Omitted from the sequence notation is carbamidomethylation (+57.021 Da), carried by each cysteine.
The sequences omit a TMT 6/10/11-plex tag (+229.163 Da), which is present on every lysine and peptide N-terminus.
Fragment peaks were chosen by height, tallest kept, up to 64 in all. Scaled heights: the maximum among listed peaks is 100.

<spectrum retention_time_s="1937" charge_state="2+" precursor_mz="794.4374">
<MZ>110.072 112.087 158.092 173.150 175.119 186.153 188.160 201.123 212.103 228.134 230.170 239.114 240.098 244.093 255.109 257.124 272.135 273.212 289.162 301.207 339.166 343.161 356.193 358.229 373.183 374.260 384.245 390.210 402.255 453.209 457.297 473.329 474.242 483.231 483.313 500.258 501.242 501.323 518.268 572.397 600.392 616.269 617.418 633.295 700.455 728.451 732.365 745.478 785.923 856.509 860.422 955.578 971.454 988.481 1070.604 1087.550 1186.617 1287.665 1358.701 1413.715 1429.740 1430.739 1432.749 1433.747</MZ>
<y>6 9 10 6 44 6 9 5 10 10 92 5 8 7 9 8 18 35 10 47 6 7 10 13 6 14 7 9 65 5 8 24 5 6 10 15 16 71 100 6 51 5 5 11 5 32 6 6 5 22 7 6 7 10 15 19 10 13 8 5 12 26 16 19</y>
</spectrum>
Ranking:
* ATVVQQVDQTNR (0.99)
Mods: only the fixed ones
Elemental formula: C63[13C]4H115N20[15N]O23
Monoisotopic mass: 1586.8579 Da
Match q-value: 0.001
From protein: Putative erythrocyte membrane protein (C5HEI9)
Measured neutral mass: 1586.860 Da
Fragment annotation: {"112.087": "imm. R-NH3", "158.092": "y1-NH3", "175.119": "y1", "201.123": "internal TV", "228.134": "internal VQ", "230.170": "cleaved tag", "244.093": "internal DQ", "257.124": "internal QQ", "272.135": "y2-NH3", "273.212": "a1", "289.162": "y2", "301.207": "b1", "343.161": "internal QVD", "356.193": "internal VQQ", "373.183": "y3-NH3", "374.260": "a2", "384.245": "b2-H2O", "390.210": "y3", "402.255": "b2", "473.329": "a3", "483.313": "b3-H2O", "500.258": "y4-H2O", "501.242": "y4-NH3", "501.323": "b3", "518.268": "y4", "572.397": "a4", "600.392": "b4", "616.269": "y5-NH3", "633.295": "y5", "700.455": "a5", "728.451": "b5", "732.365": "y6", "785.923": "parent-NH3 2+", "856.509": "b6", "860.422": "y7", "955.578": "b7", "971.454": "y8-NH3", "988.481": "y8", "1070.604": "b8", "1087.550": "y9", "1186.617": "y10", "1287.665": "y11"}

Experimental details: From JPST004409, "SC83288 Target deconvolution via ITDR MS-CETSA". Species sampled: Plasmodium falciparum. Sample details: run type: fraction series; material: live cells; treatment: SC83288 dose series and vehicle (DMSO); thermal challenge temperature: 37 °C; TMT channels: 10-point SC83288 concentration range and DMSO; fraction: 8. Digestion protease: trypsin. Acquisition: HCD on Q Exactive.